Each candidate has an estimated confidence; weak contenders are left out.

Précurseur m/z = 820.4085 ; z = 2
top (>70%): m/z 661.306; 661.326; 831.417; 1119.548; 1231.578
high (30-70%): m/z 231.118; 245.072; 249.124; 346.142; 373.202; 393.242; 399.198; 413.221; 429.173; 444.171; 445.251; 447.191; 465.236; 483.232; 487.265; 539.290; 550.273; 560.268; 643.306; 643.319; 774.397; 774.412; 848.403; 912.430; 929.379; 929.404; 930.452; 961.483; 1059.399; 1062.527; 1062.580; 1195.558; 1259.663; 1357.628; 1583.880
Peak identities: 346.142: b3-H2O, 444.171: internal-QAED, 447.191: b4-H2O, 560.268: b5-H2O, 661.326: b6-H2O, 774.397: b7-H2O, 848.403: y8, 961.483: y9, 1062.527: y10, 1259.663: y12-NH3
Peptide call: TDFTLTISSLQAEDV
Match confidence: 0.60
Alternatives: none in contention

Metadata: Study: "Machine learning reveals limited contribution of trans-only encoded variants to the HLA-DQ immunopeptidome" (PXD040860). The sample under study is from Homo sapiens. The sample: run type: fraction series; strain: IHW09052; material: HLA-homozygous B lymphoblastoid cells; medium: RPMI with 15% fetal bovine serum and sodium pyruvate; extract: HLA-DQ-bound peptides (SPVL3 antibody affinity eluate); fraction: RP-HPLC fraction 25. Which protease was used? None; the peptides were measured undigested. The instrument in this experiment was TripleTOF 5600.